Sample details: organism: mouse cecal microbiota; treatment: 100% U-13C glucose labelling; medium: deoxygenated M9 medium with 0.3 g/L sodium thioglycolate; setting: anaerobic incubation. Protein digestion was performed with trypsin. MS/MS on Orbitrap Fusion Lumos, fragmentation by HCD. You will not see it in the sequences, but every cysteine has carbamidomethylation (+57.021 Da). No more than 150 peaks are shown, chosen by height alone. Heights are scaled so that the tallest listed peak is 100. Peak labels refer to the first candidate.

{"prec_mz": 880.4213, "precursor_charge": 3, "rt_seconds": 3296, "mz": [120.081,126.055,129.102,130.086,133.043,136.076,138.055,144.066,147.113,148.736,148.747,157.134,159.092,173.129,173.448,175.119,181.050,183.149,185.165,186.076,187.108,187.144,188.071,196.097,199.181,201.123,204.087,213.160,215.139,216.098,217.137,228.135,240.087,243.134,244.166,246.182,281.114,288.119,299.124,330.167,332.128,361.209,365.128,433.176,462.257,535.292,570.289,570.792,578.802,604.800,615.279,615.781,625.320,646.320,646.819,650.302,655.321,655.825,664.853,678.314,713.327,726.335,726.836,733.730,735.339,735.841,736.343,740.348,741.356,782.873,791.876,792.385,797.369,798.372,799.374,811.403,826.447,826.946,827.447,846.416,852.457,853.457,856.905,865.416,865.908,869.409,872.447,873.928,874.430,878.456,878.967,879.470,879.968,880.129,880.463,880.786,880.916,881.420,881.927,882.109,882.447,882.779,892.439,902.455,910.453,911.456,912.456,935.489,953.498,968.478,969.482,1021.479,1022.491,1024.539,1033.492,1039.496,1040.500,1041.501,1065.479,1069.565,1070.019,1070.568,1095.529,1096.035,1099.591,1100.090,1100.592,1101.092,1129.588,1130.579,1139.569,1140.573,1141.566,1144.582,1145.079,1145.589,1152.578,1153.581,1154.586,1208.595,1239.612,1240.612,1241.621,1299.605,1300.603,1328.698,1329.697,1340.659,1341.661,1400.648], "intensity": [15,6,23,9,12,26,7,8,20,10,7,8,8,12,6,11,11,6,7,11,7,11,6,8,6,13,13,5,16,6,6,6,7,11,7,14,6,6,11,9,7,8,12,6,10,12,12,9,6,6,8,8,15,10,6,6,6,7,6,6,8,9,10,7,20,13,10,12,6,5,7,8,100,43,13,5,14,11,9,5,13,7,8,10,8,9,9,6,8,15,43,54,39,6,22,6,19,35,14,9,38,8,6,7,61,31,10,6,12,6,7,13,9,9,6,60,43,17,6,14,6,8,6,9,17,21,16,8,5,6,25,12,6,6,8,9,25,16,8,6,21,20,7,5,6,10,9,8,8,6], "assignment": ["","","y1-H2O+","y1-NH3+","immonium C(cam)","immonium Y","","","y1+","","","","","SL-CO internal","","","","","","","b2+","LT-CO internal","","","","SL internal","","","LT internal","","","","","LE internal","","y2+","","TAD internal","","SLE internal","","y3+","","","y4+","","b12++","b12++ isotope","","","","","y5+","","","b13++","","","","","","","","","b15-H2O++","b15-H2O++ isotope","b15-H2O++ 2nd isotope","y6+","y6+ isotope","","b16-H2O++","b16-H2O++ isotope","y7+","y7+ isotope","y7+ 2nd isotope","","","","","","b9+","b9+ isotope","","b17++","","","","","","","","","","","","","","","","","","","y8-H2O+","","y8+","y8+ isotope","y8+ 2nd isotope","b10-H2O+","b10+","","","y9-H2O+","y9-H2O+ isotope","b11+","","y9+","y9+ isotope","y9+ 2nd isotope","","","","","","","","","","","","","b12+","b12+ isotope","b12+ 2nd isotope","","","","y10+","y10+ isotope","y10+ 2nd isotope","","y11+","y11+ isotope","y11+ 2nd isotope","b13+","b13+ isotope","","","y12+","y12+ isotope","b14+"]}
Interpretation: VSSALHSGLTADCTSLEIGDYTDVK, probability 0.99
PTMs: only the fixed ones | Monoisotopic mass: 2638.2432 Da | Error: -0.4 ppm | Matched intensity: 50% | Bond coverage: 17 of 24 | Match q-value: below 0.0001 | Neutral mass: 2638.242 Da | Residues the ladder does not order: V1-S2, S3-L9